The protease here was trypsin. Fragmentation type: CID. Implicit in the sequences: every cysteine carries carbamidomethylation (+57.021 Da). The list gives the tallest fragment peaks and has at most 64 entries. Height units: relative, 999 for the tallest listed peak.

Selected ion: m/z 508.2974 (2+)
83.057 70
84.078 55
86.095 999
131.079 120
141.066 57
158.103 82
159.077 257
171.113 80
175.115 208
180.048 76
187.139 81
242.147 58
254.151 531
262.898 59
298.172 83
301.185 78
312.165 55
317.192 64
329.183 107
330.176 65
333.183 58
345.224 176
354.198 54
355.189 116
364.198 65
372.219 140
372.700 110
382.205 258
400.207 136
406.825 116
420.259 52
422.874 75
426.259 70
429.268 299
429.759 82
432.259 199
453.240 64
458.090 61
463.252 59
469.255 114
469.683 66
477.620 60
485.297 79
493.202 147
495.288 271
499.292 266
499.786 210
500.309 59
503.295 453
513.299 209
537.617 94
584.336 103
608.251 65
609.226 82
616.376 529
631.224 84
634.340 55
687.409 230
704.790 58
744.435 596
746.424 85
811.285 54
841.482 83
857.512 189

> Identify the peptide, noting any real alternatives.
GTLGALASGLR
Estimated confidence: 0.99

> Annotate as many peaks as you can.
86.095 = immonium L/I | 744.435 = y(8) | 254.151 = b(3)-H2O | 616.376 = y(6) | 503.295 = y(5) | 429.268 = y(9)++ | 495.288 = b(6)-H2O | 499.292 = p-H2O++ | 382.205 = b(5)-H2O | 159.077 = b(2) | 687.409 = y(7) | 499.786 = p-NH3++ | 513.299 = b(6) | 175.115 = y(1) | 432.259 = y(4) | 857.512 = y(9) | 345.224 = y(3) | 131.079 = a(2) | 329.183 = b(4) | 584.336 = b(7) | 841.482 = b(10) | 171.113 = internal LG | 301.185 = a(4) | 141.066 = b(2)-H2O | 420.259 = y(9)-H2O++

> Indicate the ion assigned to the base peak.
m/z 86.095 corresponds to immonium L/I, i.e. the immonium ion of leucine or isoleucine.